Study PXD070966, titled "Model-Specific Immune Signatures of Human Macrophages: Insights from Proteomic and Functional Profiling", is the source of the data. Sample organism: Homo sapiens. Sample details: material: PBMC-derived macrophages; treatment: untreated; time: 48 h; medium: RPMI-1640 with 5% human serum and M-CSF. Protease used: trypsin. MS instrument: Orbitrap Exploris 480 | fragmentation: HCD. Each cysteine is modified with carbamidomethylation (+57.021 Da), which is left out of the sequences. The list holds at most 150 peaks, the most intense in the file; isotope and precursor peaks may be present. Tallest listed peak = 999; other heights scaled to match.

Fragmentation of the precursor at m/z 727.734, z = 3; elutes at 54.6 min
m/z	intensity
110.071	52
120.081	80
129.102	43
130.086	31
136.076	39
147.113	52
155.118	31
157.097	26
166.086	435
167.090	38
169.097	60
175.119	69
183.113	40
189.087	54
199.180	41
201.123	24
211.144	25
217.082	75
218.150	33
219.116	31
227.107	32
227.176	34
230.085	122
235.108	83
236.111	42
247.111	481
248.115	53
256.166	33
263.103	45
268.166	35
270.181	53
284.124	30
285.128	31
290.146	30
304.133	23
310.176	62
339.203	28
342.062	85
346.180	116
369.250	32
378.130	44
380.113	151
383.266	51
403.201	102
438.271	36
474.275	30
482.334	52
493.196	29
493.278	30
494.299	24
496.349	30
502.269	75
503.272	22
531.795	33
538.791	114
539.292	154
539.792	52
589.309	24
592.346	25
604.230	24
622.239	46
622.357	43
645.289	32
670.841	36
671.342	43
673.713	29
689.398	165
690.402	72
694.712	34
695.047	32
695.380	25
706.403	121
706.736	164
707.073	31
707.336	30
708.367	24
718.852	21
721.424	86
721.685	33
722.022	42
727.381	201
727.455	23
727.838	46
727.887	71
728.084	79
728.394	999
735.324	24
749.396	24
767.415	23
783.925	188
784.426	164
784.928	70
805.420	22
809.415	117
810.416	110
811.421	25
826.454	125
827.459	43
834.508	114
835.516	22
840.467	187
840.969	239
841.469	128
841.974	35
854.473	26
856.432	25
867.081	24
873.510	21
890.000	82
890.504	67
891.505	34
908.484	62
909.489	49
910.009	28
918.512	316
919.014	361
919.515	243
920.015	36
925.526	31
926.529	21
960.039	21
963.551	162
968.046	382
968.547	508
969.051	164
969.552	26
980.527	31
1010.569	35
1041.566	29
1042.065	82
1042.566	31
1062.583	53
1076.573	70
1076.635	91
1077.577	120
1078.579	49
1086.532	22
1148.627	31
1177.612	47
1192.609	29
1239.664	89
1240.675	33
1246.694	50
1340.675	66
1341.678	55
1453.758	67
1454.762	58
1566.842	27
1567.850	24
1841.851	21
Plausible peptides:
1) VM[+15.9949]VGVIILYDHVHPVGAFAK, 0.99
Molecular formula: C103H161N25O25S
Share of listed intensity explained: 53%
Cleavages seen: 18 of 19
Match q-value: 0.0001
Organism: Homo sapiens
Order taken from the database: G16-A17
Peak assignments: 147.113 is y1; 218.150 is y2; 183.113 is y3^2; 493.278 is y5; 592.346 is y6; 689.398 is y7; 826.454 is y8; 925.526 is y9; 1062.583 is y10; 531.795 is y10^2; 1177.612 is y11; 589.309 is y11^2; 1340.675 is y12; 670.841 is y12^2; 1453.758 is y13; 1566.842 is y14; 783.925 is y14^2; 840.467 is y15^2; 890.000 is y16^2; 918.512 is y17^2; 968.046 is y18^2; 1041.566 is y19^2; 694.712 is y19^3; 247.111 is b2; 346.180 is b3; 403.201 is b4; 502.269 is b5; 129.102 is y1-18; 130.086 is y1-17; 201.123 is y2-17; 339.203 is b4-64; 438.271 is b5-64; 219.116 is a2; 474.275 is a5; 706.403 is parent-64^3; 157.097 is internal VG; 199.180 is internal II-28; 227.176 is internal II; 256.166 is internal VGV; 270.181 is internal GVI; 304.133 is internal M[+15.9949]VG; 369.250 is internal VGVI; 383.266 is internal GVII; 110.071 is imm(H); 120.081 is imm(F); 136.076 is imm(Y); 248.115 is b2 iso1; 503.272 is b5 iso1; 671.342 is y12^2 iso1; 690.402 is y7 iso1; 695.047 is y19^3 iso1; 695.380 is y19^3 iso2; 706.736 is parent-64^3 iso1; 707.073 is parent-64^3 iso2; 784.426 is y14^2 iso1; 784.928 is y14^2 iso2; 827.459 is y8 iso1; 840.969 is y15^2 iso1; 841.469 is y15^2 iso2; 841.974 is y15^2 iso3; 890.504 is y16^2 iso1; 919.014 is y17^2 iso1; 919.515 is y17^2 iso2; 920.015 is y17^2 iso3; 926.529 is y9 iso1; 968.547 is y18^2 iso1; 969.051 is y18^2 iso2; 969.552 is y18^2 iso3; 1341.678 is y12 iso1; 1454.762 is y13 iso1; 1567.850 is y14 iso1